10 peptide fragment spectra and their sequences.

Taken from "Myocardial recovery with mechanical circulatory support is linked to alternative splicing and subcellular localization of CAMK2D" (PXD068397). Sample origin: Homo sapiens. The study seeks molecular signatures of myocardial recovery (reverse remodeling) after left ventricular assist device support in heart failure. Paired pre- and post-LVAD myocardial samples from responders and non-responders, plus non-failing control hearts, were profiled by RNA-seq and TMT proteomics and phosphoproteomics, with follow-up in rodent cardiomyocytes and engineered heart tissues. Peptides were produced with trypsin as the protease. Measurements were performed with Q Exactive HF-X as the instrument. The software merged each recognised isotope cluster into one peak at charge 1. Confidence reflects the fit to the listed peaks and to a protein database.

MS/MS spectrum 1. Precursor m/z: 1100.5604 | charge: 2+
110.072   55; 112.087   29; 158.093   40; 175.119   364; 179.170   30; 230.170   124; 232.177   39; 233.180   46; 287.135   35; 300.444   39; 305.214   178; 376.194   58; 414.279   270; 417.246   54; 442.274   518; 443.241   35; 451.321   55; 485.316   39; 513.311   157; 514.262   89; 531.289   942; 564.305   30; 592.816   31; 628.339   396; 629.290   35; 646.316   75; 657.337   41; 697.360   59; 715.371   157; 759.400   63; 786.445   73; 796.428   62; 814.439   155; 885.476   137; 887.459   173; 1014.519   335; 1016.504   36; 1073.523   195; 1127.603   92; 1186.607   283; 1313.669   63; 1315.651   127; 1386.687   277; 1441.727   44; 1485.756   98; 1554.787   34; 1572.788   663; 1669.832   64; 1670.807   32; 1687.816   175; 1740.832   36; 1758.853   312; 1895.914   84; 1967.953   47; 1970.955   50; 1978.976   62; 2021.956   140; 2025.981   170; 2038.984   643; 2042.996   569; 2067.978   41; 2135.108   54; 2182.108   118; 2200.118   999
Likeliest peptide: [TMTpro]-HADSVAELGEQIDNLQ[Deamidated]R
P(correct): 99%
Alternative assignments: none in contention
Peak assignments:
110.072   55 imm H; 112.087   29 imm R-NH3; 158.093   40 y1-NH3+; 175.119   364 y1+; 179.170   30 n/a; 230.170   124 n/a; 232.177   39 n/a; 233.180   46 n/a; 287.135   35 y2-NH3+; 300.444   39 n/a; 305.214   178 cleaved tag; 376.194   58 n/a; 414.279   270 a1+; 417.246   54 y3+; 442.274   518 b1+; 443.241   35 n/a; 451.321   55 n/a; 485.316   39 a2+; 513.311   157 b2+; 514.262   89 y4-NH3+; 531.289   942 y4+; 564.305   30 b8++; 592.816   31 b9++; 628.339   396 b3+; 629.290   35 y5-NH3+; 646.316   75 y5+; 657.337   41 b10++; 697.360   59 b4-H2O+; 715.371   157 b4+; 759.400   63 y6+; 786.445   73 a5+; 796.428   62 b5-H2O+; 814.439   155 b5+; 885.476   137 b6+; 887.459   173 y7+; 1014.519   335 b7+; 1016.504   36 y8+; 1073.523   195 y9+; 1127.603   92 b8+; 1186.607   283 y10+; 1313.669   63 b10+; 1315.651   127 y11+; 1386.687   277 y12+; 1441.727   44 b11+; 1485.756   98 y13+; 1554.787   34 n/a; 1572.788   663 y14+; 1669.832   64 b13+; 1670.807   32 n/a; 1687.816   175 y15+; 1740.832   36 y16-H2O+; 1758.853   312 y16+; 1895.914   84 n/a; 1967.953   47 n/a; 1970.955   50 n/a; 1978.976   62 n/a; 2021.956   140 n/a; 2025.981   170 n/a; 2038.984   643 n/a; 2042.996   569 n/a; 2067.978   41 n/a; 2135.108   54 n/a; 2182.108   118 n/a; 2200.118   999 precursor+

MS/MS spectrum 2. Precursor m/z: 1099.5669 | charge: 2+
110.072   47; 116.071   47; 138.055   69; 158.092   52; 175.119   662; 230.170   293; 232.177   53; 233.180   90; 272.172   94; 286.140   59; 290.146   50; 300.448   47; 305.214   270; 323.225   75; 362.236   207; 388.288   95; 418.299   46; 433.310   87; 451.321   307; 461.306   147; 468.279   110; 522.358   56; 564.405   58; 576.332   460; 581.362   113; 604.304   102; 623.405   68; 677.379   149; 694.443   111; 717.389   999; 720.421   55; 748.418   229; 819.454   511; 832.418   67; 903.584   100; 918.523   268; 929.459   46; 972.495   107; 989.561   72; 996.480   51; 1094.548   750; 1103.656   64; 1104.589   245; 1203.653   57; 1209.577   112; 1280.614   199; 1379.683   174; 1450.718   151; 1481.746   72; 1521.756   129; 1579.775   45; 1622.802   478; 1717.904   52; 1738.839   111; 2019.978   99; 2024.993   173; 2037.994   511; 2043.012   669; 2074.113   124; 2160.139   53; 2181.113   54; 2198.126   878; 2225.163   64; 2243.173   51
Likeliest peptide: [TMTpro]-GVDTAAVADVYDISNIDR
P(correct): 99%
Alternative assignments: none in contention
Peak assignments:
110.072   47 n/a; 116.071   47 n/a; 138.055   69 n/a; 158.092   52 y1-NH3+; 175.119   662 y1+; 230.170   293 n/a; 232.177   53 n/a; 233.180   90 n/a; 272.172   94 n/a; 286.140   59 int VAD; 290.146   50 y2+; 300.448   47 n/a; 305.214   270 cleaved tag; 323.225   75 n/a; 362.236   207 b1+; 388.288   95 n/a; 418.299   46 n/a; 433.310   87 a2+; 451.321   307 n/a; 461.306   147 b2+; 468.279   110 n/a; 522.358   56 n/a; 564.405   58 n/a; 576.332   460 b3+; 581.362   113 n/a; 604.304   102 y5+; 623.405   68 n/a; 677.379   149 b4+; 694.443   111 n/a; 717.389   999 y6+; 720.421   55 a5+; 748.418   229 b5+; 819.454   511 b6+; 832.418   67 y7+; 903.584   100 n/a; 918.523   268 b7+; 929.459   46 n/a; 972.495   107 n/a; 989.561   72 b8+; 996.480   51 n/a; 1094.548   750 y9+; 1103.656   64 n/a; 1104.589   245 b9+; 1203.653   57 b10+; 1209.577   112 y10+; 1280.614   199 y11+; 1379.683   174 y12+; 1450.718   151 y13+; 1481.746   72 b12+; 1521.756   129 y14+; 1579.775   45 n/a; 1622.802   478 y15+; 1717.904   52 n/a; 1738.839   111 n/a; 2019.978   99 n/a; 2024.993   173 n/a; 2037.994   511 n/a; 2043.012   669 n/a; 2074.113   124 n/a; 2160.139   53 n/a; 2181.113   54 n/a; 2198.126   878 precursor+; 2225.163   64 n/a; 2243.173   51 n/a

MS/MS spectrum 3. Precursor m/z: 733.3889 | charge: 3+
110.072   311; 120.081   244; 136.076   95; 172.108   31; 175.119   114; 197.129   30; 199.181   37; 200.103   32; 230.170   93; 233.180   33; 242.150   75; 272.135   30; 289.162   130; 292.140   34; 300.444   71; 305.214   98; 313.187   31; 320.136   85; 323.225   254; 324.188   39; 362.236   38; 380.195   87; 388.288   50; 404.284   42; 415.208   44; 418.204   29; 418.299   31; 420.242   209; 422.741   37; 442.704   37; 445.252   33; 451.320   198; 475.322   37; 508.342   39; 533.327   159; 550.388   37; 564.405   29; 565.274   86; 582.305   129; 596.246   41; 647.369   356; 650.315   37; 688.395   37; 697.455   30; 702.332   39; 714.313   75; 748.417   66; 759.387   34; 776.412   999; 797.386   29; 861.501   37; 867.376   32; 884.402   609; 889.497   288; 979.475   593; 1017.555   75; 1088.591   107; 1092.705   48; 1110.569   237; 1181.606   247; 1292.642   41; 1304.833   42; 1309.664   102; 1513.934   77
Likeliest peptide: [TMTpro]-DLNELQALIE[Dehydrated]AHFENR
P(correct): 90%
Alternative assignments: none in contention
Peak assignments:
110.072   311 imm H; 120.081   244 imm F; 136.076   95 n/a; 172.108   31 int QA-CO; 175.119   114 y1+; 197.129   30 n/a; 199.181   37 n/a; 200.103   32 int QA; 230.170   93 n/a; 233.180   33 n/a; 242.150   75 int LQ; 272.135   30 y2-NH3+; 289.162   130 y2+; 292.140   34 n/a; 300.444   71 n/a; 305.214   98 cleaved tag; 313.187   31 int LQA; 320.136   85 int E[Dehydrated]AH; 323.225   254 n/a; 324.188   39 n/a; 362.236   38 n/a; 380.195   87 n/a; 388.288   50 n/a; 404.284   42 n/a; 415.208   44 n/a; 418.204   29 y3+; 418.299   31 n/a; 420.242   209 b1+; 422.741   37 n/a; 442.704   37 y7++; 445.252   33 n/a; 451.320   198 n/a; 475.322   37 n/a; 508.342   39 n/a; 533.327   159 b2+; 550.388   37 n/a; 564.405   29 n/a; 565.274   86 y4+; 582.305   129 y10-H2O++; 596.246   41 n/a; 647.369   356 b3+; 650.315   37 n/a; 688.395   37 n/a; 697.455   30 n/a; 702.332   39 y5+; 714.313   75 n/a; 748.417   66 a4+; 759.387   34 b4-NH3+; 776.412   999 b4+; 797.386   29 n/a; 861.501   37 a5+; 867.376   32 y7-NH3+; 884.402   609 y7+; 889.497   288 b5+; 979.475   593 y8-H2O+; 1017.555   75 b6+; 1088.591   107 b7+; 1092.705   48 n/a; 1110.569   237 y9+; 1181.606   247 y10+; 1292.642   41 y11-NH3+; 1304.833   42 n/a; 1309.664   102 y11+; 1513.934   77 n/a

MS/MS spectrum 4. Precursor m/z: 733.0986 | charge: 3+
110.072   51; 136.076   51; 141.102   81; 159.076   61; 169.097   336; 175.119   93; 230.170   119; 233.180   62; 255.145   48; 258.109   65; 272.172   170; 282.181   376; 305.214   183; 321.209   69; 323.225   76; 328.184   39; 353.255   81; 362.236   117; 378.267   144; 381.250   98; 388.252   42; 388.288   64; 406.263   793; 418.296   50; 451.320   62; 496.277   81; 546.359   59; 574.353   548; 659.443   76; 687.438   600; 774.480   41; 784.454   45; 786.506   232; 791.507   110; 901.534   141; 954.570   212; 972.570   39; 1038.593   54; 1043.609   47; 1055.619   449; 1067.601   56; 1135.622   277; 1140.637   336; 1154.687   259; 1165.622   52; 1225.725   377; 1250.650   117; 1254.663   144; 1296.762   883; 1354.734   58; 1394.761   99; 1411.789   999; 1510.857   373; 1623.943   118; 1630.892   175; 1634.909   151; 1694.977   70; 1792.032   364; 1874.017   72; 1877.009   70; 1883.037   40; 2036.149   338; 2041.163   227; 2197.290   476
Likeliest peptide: [TMTpro]-TPALVN[Deamidated]AAVTYSK[TMTpro]PR
P(correct): 99%
Alternative assignments: none in contention
Peak assignments:
110.072   51 n/a; 136.076   51 imm Y; 141.102   81 int PA-CO; 159.076   61 n/a; 169.097   336 int PA; 175.119   93 y1+; 230.170   119 n/a; 233.180   62 n/a; 255.145   48 y2-NH3+; 258.109   65 int N[Deamidated]AA; 272.172   170 y2+; 282.181   376 int PAL; 305.214   183 cleaved tag; 321.209   69 n/a; 323.225   76 n/a; 328.184   39 n/a; 353.255   81 n/a; 362.236   117 n/a; 378.267   144 a1+; 381.250   98 int PALV; 388.252   42 n/a; 388.288   64 n/a; 406.263   793 b1+; 418.296   50 n/a; 451.320   62 n/a; 496.277   81 int PALVN[Deamidated]; 546.359   59 a3+; 574.353   548 b3+; 659.443   76 a4+; 687.438   600 b4+; 774.480   41 y4-NH3+; 784.454   45 int TYSK[TMTpro]; 786.506   232 b5+; 791.507   110 y4+; 901.534   141 b6+; 954.570   212 y5+; 972.570   39 b7+; 1038.593   54 y6-NH3+; 1043.609   47 b8+; 1055.619   449 y6+; 1067.601   56 n/a; 1135.622   277 n/a; 1140.637   336 n/a; 1154.687   259 y7+; 1165.622   52 n/a; 1225.725   377 y8+; 1250.650   117 n/a; 1254.663   144 n/a; 1296.762   883 y9+; 1354.734   58 n/a; 1394.761   99 y10-NH3+; 1411.789   999 y10+; 1510.857   373 y11+; 1623.943   118 y12+; 1630.892   175 n/a; 1634.909   151 n/a; 1694.977   70 y13+; 1792.032   364 y14+; 1874.017   72 n/a; 1877.009   70 n/a; 1883.037   40 n/a; 2036.149   338 n/a; 2041.163   227 n/a; 2197.290   476 precursor+

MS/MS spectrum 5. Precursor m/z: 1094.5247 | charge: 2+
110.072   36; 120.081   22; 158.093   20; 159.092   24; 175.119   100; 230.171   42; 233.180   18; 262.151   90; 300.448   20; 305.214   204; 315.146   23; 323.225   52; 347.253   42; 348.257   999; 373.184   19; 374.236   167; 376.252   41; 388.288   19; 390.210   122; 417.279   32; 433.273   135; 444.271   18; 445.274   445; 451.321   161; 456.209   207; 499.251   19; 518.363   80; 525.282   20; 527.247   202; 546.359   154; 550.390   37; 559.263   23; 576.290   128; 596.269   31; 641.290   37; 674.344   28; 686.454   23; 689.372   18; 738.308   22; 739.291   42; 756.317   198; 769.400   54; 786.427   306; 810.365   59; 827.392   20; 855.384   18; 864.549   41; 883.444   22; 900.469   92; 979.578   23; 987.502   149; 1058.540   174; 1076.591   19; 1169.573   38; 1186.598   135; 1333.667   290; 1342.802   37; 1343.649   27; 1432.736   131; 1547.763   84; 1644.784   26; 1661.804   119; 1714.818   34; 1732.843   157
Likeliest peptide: [TMTpro]-C[Trioxidation]ANDVFQASNPLWQSR
P(correct): 90%
Alternative assignments: none in contention
Peak assignments:
110.072   36 n/a; 120.081   22 imm F; 158.093   20 y1-NH3+; 159.092   24 imm W; 175.119   100 y1+; 230.171   42 n/a; 233.180   18 n/a; 262.151   90 y2+; 300.448   20 n/a; 305.214   204 cleaved tag; 315.146   23 int WQ; 323.225   52 n/a; 347.253   42 n/a; 348.257   999 n/a; 373.184   19 y3-NH3+; 374.236   167 n/a; 376.252   41 n/a; 388.288   19 n/a; 390.210   122 y3+; 417.279   32 n/a; 433.273   135 n/a; 444.271   18 n/a; 445.274   445 n/a; 451.321   161 n/a; 456.209   207 b1+; 499.251   19 a2+; 518.363   80 n/a; 525.282   20 int PLWQ; 527.247   202 b2+; 546.359   154 n/a; 550.390   37 n/a; 559.263   23 y4-NH3+; 576.290   128 y4+; 596.269   31 n/a; 641.290   37 b3+; 674.344   28 n/a; 686.454   23 n/a; 689.372   18 y5+; 738.308   22 b4-H2O+; 739.291   42 b4-NH3+; 756.317   198 b4+; 769.400   54 y6-NH3+; 786.427   306 y6+; 810.365   59 n/a; 827.392   20 a5+; 855.384   18 b5+; 864.549   41 n/a; 883.444   22 y7-NH3+; 900.469   92 y7+; 979.578   23 n/a; 987.502   149 y8+; 1058.540   174 y9+; 1076.591   19 n/a; 1169.573   38 y10-NH3+; 1186.598   135 y10+; 1333.667   290 y11+; 1342.802   37 n/a; 1343.649   27 n/a; 1432.736   131 y12+; 1547.763   84 y13+; 1644.784   26 y14-NH3+; 1661.804   119 y14+; 1714.818   34 y15-H2O+; 1732.843   157 y15+

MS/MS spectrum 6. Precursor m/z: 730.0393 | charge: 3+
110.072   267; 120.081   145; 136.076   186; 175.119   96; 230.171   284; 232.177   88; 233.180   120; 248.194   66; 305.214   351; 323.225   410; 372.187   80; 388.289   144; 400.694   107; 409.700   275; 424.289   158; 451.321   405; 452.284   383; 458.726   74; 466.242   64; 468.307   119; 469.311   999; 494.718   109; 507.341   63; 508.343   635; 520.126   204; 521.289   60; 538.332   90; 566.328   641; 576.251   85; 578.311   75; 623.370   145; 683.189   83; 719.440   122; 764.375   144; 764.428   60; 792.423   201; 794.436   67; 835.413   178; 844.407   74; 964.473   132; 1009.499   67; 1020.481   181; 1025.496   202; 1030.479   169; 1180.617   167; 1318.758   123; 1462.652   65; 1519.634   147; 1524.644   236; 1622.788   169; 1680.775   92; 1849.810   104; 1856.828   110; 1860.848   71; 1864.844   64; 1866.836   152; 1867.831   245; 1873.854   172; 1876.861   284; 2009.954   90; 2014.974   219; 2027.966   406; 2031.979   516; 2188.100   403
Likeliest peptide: [TMTpro]-FNPETDYLTGTDGK[TMTpro] plus a sodium ion in place of a proton (+21.982 Da), site not determined
P(correct): 90%
Alternative assignments: none in contention
Peak assignments:
110.072   267 n/a; 120.081   145 imm F; 136.076   186 imm Y; 175.119   96 n/a; 230.171   284 n/a; 232.177   88 n/a; 233.180   120 n/a; 248.194   66 n/a; 305.214   351 cleaved tag; 323.225   410 n/a; 372.187   80 n/a; 388.289   144 n/a; 400.694   107 n/a; 409.700   275 n/a; 424.289   158 a1+; 451.321   405 y1+; 452.284   383 b1+; 458.726   74 n/a; 466.242   64 n/a; 468.307   119 n/a; 469.311   999 n/a; 494.718   109 n/a; 507.341   63 n/a; 508.343   635 y2+; 520.126   204 n/a; 521.289   60 n/a; 538.332   90 a2+; 566.328   641 b2+; 576.251   85 n/a; 578.311   75 n/a; 623.370   145 y3+; 683.189   83 n/a; 719.440   122 n/a; 764.375   144 n/a; 764.428   60 a4+; 792.423   201 b4+; 794.436   67 n/a; 835.413   178 n/a; 844.407   74 n/a; 964.473   132 n/a; 1009.499   67 n/a; 1020.481   181 n/a; 1025.496   202 n/a; 1030.479   169 b6+; 1180.617   167 n/a; 1318.758   123 n/a; 1462.652   65 n/a; 1519.634   147 n/a; 1524.644   236 n/a; 1622.788   169 y12+; 1680.775   92 b12+; 1849.810   104 n/a; 1856.828   110 n/a; 1860.848   71 n/a; 1864.844   64 n/a; 1866.836   152 n/a; 1867.831   245 n/a; 1873.854   172 n/a; 1876.861   284 n/a; 2009.954   90 n/a; 2014.974   219 n/a; 2027.966   406 n/a; 2031.979   516 n/a; 2188.100   403 precursor+

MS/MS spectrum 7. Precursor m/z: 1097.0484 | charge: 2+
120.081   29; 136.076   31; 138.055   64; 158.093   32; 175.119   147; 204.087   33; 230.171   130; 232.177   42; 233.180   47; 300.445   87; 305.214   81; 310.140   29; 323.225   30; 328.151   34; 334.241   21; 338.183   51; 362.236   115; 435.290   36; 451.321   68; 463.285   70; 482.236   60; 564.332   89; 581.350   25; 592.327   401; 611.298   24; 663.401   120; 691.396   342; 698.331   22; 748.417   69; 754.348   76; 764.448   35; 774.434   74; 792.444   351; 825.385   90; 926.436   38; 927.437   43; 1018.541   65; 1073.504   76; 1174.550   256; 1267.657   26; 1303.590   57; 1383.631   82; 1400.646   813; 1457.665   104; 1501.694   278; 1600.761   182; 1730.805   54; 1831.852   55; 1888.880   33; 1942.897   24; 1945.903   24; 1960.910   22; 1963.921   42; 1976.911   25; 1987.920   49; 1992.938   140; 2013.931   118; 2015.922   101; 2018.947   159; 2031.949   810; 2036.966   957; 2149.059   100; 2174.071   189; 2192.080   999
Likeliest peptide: [TMTpro]-GTEVTPETFTAGSQGSYR isolated at M+1
P(correct): 99%
Alternative assignments: none in contention
Peak assignments:
120.081   29 imm F; 136.076   31 imm Y; 138.055   64 n/a; 158.093   32 y1-NH3+; 175.119   147 y1+; 204.087   33 n/a; 230.171   130 n/a; 232.177   42 n/a; 233.180   47 n/a; 300.445   87 n/a; 305.214   81 cleaved tag; 310.140   29 int TPE-H2O; 323.225   30 n/a; 328.151   34 int TPE; 334.241   21 a1+; 338.183   51 y2+; 362.236   115 b1+; 435.290   36 a2+; 451.321   68 n/a; 463.285   70 b2+; 482.236   60 y4+; 564.332   89 a3+; 581.350   25 n/a; 592.327   401 b3+; 611.298   24 n/a; 663.401   120 a4+; 691.396   342 b4+; 698.331   22 n/a; 748.417   69 n/a; 754.348   76 y7+; 764.448   35 a5+; 774.434   74 b5-H2O+; 792.444   351 b5+; 825.385   90 y8+; 926.436   38 y9+; 927.437   43 y9+ isotope; 1018.541   65 b7+; 1073.504   76 y10+; 1174.550   256 y11+; 1267.657   26 n/a; 1303.590   57 y12+; 1383.631   82 y13-NH3+; 1400.646   813 y13+; 1457.665   104 n/a; 1501.694   278 y14+; 1600.761   182 y15+; 1730.805   54 n/a; 1831.852   55 n/a; 1888.880   33 n/a; 1942.897   24 n/a; 1945.903   24 n/a; 1960.910   22 n/a; 1963.921   42 n/a; 1976.911   25 n/a; 1987.920   49 n/a; 1992.938   140 n/a; 2013.931   118 n/a; 2015.922   101 n/a; 2018.947   159 n/a; 2031.949   810 n/a; 2036.966   957 n/a; 2149.059   100 n/a; 2174.071   189 n/a; 2192.080   999 precursor+

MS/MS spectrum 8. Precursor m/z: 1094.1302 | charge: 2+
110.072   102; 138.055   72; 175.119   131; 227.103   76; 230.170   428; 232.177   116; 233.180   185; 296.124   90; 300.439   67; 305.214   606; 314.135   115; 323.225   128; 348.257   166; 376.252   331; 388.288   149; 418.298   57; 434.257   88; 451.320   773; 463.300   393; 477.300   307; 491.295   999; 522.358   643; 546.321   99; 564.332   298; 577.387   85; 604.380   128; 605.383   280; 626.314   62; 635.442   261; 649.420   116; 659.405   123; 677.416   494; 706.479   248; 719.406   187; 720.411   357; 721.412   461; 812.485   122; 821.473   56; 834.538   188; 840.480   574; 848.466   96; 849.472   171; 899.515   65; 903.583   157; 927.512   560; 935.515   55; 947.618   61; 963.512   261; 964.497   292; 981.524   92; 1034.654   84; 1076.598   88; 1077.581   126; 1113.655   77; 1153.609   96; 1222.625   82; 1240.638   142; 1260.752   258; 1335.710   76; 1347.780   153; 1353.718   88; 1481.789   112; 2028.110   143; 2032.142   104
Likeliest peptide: [TMTpro]-ATSLYSPESIQAIAK[TMTpro]
P(correct): 99%
Alternative assignments: none in contention
Peak assignments:
110.072   102 n/a; 138.055   72 n/a; 175.119   131 n/a; 227.103   76 int PE; 230.170   428 n/a; 232.177   116 n/a; 233.180   185 n/a; 296.124   90 int SPE-H2O; 300.439   67 n/a; 305.214   606 cleaved tag; 314.135   115 int SPE; 323.225   128 n/a; 348.257   166 a1+; 376.252   331 b1+; 388.288   149 n/a; 418.298   57 n/a; 434.257   88 n/a; 451.320   773 y1+; 463.300   393 n/a; 477.300   307 b2+; 491.295   999 n/a; 522.358   643 y2+; 546.321   99 b3-H2O+; 564.332   298 b3+; 577.387   85 n/a; 604.380   128 n/a; 605.383   280 n/a; 626.314   62 int PESIQA; 635.442   261 y3+; 649.420   116 a4+; 659.405   123 b4-H2O+; 677.416   494 b4+; 706.479   248 y4+; 719.406   187 n/a; 720.411   357 n/a; 721.412   461 n/a; 812.485   122 a5+; 821.473   56 n/a; 834.538   188 y5+; 840.480   574 b5+; 848.466   96 n/a; 849.472   171 n/a; 899.515   65 a6+; 903.583   157 n/a; 927.512   560 b6+; 935.515   55 n/a; 947.618   61 y6+; 963.512   261 n/a; 964.497   292 n/a; 981.524   92 n/a; 1034.654   84 y7+; 1076.598   88 n/a; 1077.581   126 n/a; 1113.655   77 n/a; 1153.609   96 b8+; 1222.625   82 b9-H2O+; 1240.638   142 b9+; 1260.752   258 y9+; 1335.710   76 b10-H2O+; 1347.780   153 y10+; 1353.718   88 b10+; 1481.789   112 b11+; 2028.110   143 n/a; 2032.142   104 n/a

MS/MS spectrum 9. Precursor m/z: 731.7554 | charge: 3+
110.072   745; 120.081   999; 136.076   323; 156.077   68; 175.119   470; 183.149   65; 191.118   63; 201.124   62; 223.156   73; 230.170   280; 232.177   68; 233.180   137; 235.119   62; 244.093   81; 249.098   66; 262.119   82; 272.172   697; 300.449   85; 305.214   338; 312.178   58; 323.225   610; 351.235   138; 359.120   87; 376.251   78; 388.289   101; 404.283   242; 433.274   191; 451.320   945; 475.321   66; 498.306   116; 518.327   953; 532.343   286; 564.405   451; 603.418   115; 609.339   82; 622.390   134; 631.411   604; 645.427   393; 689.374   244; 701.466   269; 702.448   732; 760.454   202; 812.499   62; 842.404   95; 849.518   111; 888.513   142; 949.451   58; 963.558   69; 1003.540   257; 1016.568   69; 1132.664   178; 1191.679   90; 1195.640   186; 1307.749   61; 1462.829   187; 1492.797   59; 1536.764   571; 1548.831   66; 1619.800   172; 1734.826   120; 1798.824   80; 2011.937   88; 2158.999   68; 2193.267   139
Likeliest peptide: [TMTpro]-QVLN[Deamidated]QDLTFQHIK[TMTpro]
P(correct): 98%
Alternative assignments: none in contention
Peak assignments:
110.072   745 imm H; 120.081   999 imm F; 136.076   323 n/a; 156.077   68 n/a; 175.119   470 n/a; 183.149   65 n/a; 191.118   63 n/a; 201.124   62 n/a; 223.156   73 n/a; 230.170   280 n/a; 232.177   68 n/a; 233.180   137 n/a; 235.119   62 n/a; 244.093   81 n/a; 249.098   66 n/a; 262.119   82 n/a; 272.172   697 n/a; 300.449   85 n/a; 305.214   338 cleaved tag; 312.178   58 n/a; 323.225   610 n/a; 351.235   138 y3++; 359.120   87 int N[Deamidated]QD; 376.251   78 n/a; 388.289   101 n/a; 404.283   242 n/a; 433.274   191 b1+; 451.320   945 y1+; 475.321   66 n/a; 498.306   116 n/a; 518.327   953 n/a; 532.343   286 b2+; 564.405   451 y2+; 603.418   115 n/a; 609.339   82 n/a; 622.390   134 n/a; 631.411   604 n/a; 645.427   393 b3+; 689.374   244 n/a; 701.466   269 y3+; 702.448   732 n/a; 760.454   202 b4+; 812.499   62 y4-NH3+; 842.404   95 n/a; 849.518   111 n/a; 888.513   142 b5+; 949.451   58 n/a; 963.558   69 n/a; 1003.540   257 b6+; 1016.568   69 n/a; 1132.664   178 n/a; 1191.679   90 n/a; 1195.640   186 n/a; 1307.749   61 n/a; 1462.829   187 n/a; 1492.797   59 b10+; 1536.764   571 n/a; 1548.831   66 y10+; 1619.800   172 n/a; 1734.826   120 n/a; 1798.824   80 n/a; 2011.937   88 n/a; 2158.999   68 n/a; 2193.267   139 precursor+

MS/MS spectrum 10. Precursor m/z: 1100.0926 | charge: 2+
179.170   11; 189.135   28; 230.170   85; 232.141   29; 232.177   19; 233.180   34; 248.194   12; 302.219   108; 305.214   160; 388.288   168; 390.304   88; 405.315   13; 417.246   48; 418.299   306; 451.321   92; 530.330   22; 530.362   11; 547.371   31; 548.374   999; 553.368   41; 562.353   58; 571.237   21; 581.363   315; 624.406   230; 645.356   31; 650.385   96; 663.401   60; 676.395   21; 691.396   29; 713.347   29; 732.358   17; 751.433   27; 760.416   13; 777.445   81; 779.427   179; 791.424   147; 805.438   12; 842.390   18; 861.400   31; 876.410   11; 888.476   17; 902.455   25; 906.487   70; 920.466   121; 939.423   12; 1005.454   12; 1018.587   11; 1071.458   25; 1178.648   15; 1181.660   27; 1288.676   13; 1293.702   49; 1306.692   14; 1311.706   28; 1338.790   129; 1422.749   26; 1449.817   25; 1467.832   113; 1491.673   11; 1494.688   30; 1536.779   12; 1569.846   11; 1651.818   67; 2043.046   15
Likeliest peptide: [TMTpro]-LYC[Trioxidation]EK[TMTpro]ENDPK[TMTpro]
P(correct): 90%
Alternative assignments: none in contention
Peak assignments:
179.170   11 n/a; 189.135   28 n/a; 230.170   85 n/a; 232.141   29 n/a; 232.177   19 n/a; 233.180   34 n/a; 248.194   12 n/a; 302.219   108 n/a; 305.214   160 cleaved tag; 388.288   168 n/a; 390.304   88 a1+; 405.315   13 n/a; 417.246   48 n/a; 418.299   306 b1+; 451.321   92 y1+; 530.330   22 n/a; 530.362   11 y2-H2O+; 547.371   31 n/a; 548.374   999 y2+; 553.368   41 a2+; 562.353   58 int EK[TMTpro]; 571.237   21 n/a; 581.363   315 b2+; 624.406   230 n/a; 645.356   31 n/a; 650.385   96 n/a; 663.401   60 y3+; 676.395   21 int K[TMTpro]EN; 691.396   29 int EK[TMTpro]E; 713.347   29 int C[Trioxidation]EK[TMTpro]; 732.358   17 b3+; 751.433   27 n/a; 760.416   13 y4-NH3+; 777.445   81 y4+; 779.427   179 n/a; 791.424   147 int K[TMTpro]END; 805.438   12 int EK[TMTpro]EN; 842.390   18 int C[Trioxidation]EK[TMTpro]E; 861.400   31 b4+; 876.410   11 int YC[Trioxidation]EK[TMTpro]; 888.476   17 y5-H2O+; 902.455   25 n/a; 906.487   70 y5+; 920.466   121 n/a; 939.423   12 n/a; 1005.454   12 n/a; 1018.587   11 n/a; 1071.458   25 n/a; 1178.648   15 n/a; 1181.660   27 n/a; 1288.676   13 n/a; 1293.702   49 b5+; 1306.692   14 n/a; 1311.706   28 n/a; 1338.790   129 y6+; 1422.749   26 b6+; 1449.817   25 y7-H2O+; 1467.832   113 y7+; 1491.673   11 n/a; 1494.688   30 n/a; 1536.779   12 b7+; 1569.846   11 n/a; 1651.818   67 b8+; 2043.046   15 n/a